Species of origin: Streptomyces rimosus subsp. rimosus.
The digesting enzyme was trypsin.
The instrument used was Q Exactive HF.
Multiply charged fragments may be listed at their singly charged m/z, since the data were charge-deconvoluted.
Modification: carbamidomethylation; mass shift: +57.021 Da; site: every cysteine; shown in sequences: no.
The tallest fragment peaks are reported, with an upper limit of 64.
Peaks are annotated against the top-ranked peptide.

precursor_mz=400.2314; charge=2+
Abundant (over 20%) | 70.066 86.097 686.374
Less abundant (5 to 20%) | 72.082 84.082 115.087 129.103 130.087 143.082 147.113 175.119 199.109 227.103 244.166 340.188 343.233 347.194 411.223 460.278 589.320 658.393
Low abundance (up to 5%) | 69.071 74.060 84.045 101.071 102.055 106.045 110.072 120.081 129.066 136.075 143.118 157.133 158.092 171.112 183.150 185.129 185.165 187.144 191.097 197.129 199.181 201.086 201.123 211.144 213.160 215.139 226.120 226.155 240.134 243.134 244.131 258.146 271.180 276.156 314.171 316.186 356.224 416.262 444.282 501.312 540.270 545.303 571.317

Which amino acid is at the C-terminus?
Residue: lysine (K).

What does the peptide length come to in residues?
Residue count: 7.

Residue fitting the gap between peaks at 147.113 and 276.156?
The two peaks differ by 129.043; this matches glutamate (E), residue mass 129.043.

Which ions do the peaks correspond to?
y1: 147.113
y2: 276.156
y3: 347.194
y4: 460.278
y5: 589.320
y6: 686.374
b2: 211.144
b3: 340.188
y1-H2O: 129.103
y1-NH3: 130.087
y2-H2O: 258.146
a2: 183.150
IA-CO internal: 157.133
IA internal: 185.129
PE-CO internal: 199.109
AE internal: 201.086
EI-CO internal: 215.139
PE internal: 227.103
EI internal: 243.134
EIA internal: 314.171
PEIA internal: 411.223
PEIAE internal: 540.270
imm(P): 70.066
imm(E-H2O): 84.045
imm(K-NH3): 84.082
imm(L/I): 86.097
imm(E): 102.055

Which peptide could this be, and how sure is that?
- IPEIAEK, 0.99

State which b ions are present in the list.
b2 and b3.

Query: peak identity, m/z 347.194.
The peak at m/z 347.194 is y3: the last 3 residues (AEK), charge 1+.

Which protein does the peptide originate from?
DNA-binding transcriptional regulator AsnC (SRIMR7_30305, A0ABY3Z8G8), residues 15 to 21.